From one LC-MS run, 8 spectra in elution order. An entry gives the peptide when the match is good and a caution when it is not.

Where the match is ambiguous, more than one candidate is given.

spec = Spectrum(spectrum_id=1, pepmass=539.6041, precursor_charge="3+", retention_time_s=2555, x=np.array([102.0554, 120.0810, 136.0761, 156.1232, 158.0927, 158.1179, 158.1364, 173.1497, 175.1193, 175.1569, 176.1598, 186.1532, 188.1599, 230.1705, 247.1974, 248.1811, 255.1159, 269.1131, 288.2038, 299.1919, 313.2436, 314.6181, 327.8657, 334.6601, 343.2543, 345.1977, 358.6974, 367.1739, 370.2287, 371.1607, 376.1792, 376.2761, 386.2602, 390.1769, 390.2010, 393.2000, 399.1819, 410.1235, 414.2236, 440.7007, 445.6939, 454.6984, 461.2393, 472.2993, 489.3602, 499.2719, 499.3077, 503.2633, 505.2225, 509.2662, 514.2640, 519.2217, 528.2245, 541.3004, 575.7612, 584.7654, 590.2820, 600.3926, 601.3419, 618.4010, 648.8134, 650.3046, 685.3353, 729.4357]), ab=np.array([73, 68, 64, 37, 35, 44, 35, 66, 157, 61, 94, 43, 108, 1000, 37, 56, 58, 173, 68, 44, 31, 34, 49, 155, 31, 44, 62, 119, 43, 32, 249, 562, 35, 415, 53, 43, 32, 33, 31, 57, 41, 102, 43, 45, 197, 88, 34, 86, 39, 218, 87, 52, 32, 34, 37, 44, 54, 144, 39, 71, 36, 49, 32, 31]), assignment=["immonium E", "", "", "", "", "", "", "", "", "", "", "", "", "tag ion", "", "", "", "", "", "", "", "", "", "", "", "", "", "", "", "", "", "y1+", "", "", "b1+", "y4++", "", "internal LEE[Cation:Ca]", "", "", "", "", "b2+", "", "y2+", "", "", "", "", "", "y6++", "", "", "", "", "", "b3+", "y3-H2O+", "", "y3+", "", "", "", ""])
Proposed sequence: [TMT6plex]-C[Carbamidomethyl]AELEEELK[TMT6plex], carrying a calcium ion in place of two protons (+37.947 Da) at an undetermined site (prob. 0.90)
Protein match: Tropomyosin alpha-1 chain (Tpm1, P58771)
Protein positions: 190-198

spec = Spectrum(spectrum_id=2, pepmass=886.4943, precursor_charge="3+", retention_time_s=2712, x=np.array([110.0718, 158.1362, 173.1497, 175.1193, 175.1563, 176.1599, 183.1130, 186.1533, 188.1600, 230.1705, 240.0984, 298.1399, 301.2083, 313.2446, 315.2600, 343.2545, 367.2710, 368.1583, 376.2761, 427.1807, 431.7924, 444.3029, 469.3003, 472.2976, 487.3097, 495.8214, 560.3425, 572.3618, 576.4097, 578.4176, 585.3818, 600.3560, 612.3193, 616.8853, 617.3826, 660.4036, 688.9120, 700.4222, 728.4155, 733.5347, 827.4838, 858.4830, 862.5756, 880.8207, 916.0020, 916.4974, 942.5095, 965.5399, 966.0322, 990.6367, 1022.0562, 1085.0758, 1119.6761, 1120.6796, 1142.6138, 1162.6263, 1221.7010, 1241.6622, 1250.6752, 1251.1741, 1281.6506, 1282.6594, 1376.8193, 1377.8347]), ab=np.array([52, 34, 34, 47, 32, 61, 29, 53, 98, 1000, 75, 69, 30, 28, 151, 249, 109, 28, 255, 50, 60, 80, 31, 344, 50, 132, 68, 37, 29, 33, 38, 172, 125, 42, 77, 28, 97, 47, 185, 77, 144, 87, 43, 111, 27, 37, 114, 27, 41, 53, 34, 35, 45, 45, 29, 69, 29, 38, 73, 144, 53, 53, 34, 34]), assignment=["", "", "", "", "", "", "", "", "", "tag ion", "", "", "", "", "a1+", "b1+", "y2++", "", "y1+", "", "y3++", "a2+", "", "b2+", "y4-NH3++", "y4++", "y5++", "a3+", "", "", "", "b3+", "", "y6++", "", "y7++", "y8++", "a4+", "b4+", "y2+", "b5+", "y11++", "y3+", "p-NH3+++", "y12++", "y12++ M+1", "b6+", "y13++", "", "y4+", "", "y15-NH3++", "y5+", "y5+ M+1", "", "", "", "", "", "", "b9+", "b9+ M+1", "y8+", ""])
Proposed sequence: [TMT6plex]-LEQQVDD[Dehydrated]LEGSLEQEK[TMT6plex]K[TMT6plex] (prob. 0.75); else [TMT6plex]-LEQQVDDLE[Dehydrated]GSLEQEK[TMT6plex]K[TMT6plex] (prob. 0.15)
Positional isomers that this scan does not fully resolve.

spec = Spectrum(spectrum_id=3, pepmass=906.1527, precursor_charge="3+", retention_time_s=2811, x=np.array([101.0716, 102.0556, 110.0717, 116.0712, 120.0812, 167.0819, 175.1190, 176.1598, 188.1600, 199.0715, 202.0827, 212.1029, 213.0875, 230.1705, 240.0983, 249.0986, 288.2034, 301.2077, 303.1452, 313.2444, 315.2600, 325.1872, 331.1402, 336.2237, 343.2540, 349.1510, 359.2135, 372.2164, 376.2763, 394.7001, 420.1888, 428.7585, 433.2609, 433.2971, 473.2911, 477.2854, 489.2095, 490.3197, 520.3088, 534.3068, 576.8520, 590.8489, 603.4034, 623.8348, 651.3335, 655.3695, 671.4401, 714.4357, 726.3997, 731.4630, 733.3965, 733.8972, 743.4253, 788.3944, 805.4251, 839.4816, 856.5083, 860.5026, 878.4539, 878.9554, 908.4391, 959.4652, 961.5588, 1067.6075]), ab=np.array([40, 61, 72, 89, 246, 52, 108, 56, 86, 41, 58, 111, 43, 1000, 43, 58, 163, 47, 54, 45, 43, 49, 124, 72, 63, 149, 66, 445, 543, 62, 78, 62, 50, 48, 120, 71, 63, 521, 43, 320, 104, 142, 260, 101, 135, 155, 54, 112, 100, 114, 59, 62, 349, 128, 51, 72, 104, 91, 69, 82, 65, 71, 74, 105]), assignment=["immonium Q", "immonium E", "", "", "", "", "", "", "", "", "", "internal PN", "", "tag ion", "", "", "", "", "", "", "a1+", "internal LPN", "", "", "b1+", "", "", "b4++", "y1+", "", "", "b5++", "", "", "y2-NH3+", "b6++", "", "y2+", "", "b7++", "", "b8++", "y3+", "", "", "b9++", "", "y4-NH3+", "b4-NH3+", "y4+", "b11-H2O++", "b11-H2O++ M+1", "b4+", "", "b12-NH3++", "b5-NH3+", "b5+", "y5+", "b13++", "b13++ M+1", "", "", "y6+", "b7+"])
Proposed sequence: [TMT6plex]-IREDLPNLESSE[Methyl]ETEQINK[TMT6plex] (prob. 0.45); else [TMT6plex]-IREDLPNLESSEE[Methyl]TEQINK[TMT6plex] (prob. 0.45)
Positional isomers that this scan does not fully resolve.
Protein match: Vacuolar protein sorting-associated protein 35 (Vps35, Q9EQH3)
Protein positions: 750-768

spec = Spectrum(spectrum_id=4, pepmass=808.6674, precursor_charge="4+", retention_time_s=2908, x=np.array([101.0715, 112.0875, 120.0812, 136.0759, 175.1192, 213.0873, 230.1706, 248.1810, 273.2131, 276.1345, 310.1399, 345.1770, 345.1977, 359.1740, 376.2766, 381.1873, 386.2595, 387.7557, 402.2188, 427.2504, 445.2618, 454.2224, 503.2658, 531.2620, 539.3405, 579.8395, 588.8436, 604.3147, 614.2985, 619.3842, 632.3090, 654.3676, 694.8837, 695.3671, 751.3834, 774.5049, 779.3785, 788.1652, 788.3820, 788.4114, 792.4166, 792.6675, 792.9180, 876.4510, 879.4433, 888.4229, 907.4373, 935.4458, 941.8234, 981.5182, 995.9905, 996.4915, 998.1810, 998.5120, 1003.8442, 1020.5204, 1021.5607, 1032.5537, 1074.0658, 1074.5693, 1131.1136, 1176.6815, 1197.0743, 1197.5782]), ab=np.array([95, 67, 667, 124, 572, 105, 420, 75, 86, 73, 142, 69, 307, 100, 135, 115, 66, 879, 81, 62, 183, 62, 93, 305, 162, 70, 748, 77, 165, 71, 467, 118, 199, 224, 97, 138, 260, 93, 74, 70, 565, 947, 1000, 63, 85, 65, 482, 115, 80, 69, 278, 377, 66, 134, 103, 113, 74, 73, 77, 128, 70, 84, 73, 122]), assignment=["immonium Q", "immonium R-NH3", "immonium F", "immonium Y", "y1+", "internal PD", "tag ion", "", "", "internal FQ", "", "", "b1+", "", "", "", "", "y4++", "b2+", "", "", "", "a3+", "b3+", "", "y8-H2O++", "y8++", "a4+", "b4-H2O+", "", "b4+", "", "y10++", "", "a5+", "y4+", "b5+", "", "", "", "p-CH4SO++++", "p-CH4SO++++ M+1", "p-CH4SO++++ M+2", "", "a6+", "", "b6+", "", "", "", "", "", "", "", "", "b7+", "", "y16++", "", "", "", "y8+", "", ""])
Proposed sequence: [TMT6plex]-DGETFQLM[Oxidation]GLYGREPDLSSDIK[TMT6plex]ER as its M+1 isotope (prob. 0.99)
Calculated mass: 3229.6331 Da
Bond coverage: 12 of 23

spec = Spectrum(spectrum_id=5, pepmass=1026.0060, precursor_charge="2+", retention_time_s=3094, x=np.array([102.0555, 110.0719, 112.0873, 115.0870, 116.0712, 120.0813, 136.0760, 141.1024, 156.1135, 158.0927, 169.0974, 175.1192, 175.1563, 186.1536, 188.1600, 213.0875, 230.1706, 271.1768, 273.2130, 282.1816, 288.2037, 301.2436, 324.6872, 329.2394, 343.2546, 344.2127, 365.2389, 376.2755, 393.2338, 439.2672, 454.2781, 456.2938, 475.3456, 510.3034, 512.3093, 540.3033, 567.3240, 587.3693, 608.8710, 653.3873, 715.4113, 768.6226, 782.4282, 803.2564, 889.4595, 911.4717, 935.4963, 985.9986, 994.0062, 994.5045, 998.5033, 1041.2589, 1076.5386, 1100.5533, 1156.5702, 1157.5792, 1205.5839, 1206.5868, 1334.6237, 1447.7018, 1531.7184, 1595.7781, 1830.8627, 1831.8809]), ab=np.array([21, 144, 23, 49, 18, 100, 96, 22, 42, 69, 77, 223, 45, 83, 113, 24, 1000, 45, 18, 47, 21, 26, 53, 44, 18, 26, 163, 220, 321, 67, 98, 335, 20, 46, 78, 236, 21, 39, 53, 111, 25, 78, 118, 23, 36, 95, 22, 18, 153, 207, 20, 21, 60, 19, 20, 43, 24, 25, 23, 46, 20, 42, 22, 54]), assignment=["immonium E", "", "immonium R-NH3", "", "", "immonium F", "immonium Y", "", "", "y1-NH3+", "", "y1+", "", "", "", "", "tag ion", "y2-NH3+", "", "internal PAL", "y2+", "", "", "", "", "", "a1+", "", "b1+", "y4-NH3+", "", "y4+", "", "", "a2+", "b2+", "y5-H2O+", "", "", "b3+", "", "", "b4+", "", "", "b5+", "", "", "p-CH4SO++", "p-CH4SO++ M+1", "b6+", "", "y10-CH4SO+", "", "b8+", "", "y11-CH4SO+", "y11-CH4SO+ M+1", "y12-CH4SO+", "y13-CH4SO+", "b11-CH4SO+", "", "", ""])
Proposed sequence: [TMT6plex]-YFLEESTGYM[Oxidation]EPALR (prob. 0.99)
Calculated mass: 2049.9920 Da
Error: +2.6 ppm
Bond coverage: 10 of 14
Protein match: Ryanodine receptor 1 (Ryr1, E9PZQ0)
Protein positions: 4628-4642

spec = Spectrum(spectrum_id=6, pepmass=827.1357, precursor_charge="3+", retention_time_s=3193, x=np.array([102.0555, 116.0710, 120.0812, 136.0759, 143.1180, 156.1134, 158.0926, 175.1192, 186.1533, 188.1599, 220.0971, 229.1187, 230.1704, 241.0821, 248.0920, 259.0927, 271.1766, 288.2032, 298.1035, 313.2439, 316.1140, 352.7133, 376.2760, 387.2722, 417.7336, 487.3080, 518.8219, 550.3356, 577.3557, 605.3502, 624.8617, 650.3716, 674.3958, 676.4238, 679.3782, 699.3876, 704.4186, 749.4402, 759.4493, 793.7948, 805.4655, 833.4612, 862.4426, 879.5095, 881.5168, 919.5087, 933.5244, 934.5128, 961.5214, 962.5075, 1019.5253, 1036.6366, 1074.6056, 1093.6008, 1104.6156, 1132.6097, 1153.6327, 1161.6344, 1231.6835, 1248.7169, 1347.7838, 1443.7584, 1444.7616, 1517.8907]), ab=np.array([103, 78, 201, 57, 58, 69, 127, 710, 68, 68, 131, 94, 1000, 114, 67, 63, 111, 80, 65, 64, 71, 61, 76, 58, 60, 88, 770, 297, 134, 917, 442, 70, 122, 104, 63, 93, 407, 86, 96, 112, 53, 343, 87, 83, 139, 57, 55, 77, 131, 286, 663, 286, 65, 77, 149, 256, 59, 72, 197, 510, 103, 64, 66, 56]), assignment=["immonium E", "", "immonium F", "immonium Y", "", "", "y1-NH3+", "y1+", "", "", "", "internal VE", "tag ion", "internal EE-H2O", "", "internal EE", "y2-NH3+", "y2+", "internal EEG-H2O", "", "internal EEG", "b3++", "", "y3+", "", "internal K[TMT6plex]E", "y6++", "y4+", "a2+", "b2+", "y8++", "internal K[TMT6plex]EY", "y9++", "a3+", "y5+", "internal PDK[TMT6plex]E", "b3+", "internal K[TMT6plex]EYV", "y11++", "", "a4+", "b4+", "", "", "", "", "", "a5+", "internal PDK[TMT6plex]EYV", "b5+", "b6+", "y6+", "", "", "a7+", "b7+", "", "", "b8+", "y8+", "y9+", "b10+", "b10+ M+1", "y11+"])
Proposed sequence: [TMT6plex]-FK[Succinyl]VEEGIVPDK[TMT6plex]EYVLR (prob. 0.90)
Calculated mass: 2478.3776 Da
Error: +3.1 ppm
Bond coverage: 13 of 15
Protein match: Titin (Ttn, A2ASS6)
Protein positions: 16133-16148

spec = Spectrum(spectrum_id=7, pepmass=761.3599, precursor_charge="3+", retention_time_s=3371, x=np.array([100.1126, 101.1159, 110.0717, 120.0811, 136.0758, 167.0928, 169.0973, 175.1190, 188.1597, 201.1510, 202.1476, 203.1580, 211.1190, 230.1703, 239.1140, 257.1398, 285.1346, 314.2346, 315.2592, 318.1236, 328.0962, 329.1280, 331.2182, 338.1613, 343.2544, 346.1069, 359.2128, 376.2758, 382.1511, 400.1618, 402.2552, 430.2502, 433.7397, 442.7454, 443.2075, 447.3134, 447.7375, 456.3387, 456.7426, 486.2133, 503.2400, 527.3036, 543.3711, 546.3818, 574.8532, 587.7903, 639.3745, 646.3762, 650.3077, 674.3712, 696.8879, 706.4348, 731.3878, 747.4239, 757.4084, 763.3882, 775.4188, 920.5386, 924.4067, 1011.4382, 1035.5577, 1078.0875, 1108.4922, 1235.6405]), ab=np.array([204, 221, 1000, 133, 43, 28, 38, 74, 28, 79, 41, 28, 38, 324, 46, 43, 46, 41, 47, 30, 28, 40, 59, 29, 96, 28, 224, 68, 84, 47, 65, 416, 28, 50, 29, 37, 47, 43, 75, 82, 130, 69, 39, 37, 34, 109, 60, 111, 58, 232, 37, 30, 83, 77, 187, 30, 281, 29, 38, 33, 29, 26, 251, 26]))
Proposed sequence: unidentified

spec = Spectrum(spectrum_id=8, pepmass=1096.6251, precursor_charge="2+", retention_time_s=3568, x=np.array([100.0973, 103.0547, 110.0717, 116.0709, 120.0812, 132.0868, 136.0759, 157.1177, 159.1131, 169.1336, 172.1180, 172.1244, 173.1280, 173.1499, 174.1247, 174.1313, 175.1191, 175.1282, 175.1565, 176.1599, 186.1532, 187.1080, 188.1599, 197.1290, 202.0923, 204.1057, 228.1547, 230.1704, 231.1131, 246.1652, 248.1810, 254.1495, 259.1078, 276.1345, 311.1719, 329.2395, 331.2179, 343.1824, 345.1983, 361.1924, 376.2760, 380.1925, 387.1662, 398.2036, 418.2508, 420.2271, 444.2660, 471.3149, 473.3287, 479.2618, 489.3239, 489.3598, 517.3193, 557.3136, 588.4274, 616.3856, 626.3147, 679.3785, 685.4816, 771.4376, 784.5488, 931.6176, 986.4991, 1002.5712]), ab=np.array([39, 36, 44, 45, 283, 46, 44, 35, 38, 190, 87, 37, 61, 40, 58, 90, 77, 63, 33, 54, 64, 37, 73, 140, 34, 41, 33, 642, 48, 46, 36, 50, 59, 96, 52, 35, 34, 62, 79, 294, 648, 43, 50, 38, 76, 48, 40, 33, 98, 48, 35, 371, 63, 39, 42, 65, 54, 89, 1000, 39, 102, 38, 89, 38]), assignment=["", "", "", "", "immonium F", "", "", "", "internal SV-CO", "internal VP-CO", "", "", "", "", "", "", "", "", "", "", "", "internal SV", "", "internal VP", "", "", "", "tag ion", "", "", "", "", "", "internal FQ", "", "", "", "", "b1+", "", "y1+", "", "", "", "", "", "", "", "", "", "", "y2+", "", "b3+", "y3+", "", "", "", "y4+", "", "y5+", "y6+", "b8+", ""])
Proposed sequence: [TMT6plex]-DP[Oxidation]VGGSVEFQFVPVLK[TMT6plex] (prob. 0.65)

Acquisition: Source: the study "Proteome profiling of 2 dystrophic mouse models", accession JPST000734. Source species: Mus musculus. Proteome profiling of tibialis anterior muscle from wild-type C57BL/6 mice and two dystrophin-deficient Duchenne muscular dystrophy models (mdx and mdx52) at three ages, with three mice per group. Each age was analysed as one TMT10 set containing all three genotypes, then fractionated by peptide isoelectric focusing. Experimental condition: strain: C57BL/6 background; material: tibialis anterior muscle; health: mixed: healthy and Duchenne muscular dystrophy models; time: 16 weeks of age; multiplexed genotypes: wild type, mdx, mdx52 (3 mice each); fraction: IEF fraction 33. The digestion used trypsin. Instrument: Q Exactive (fragmentation by HCD).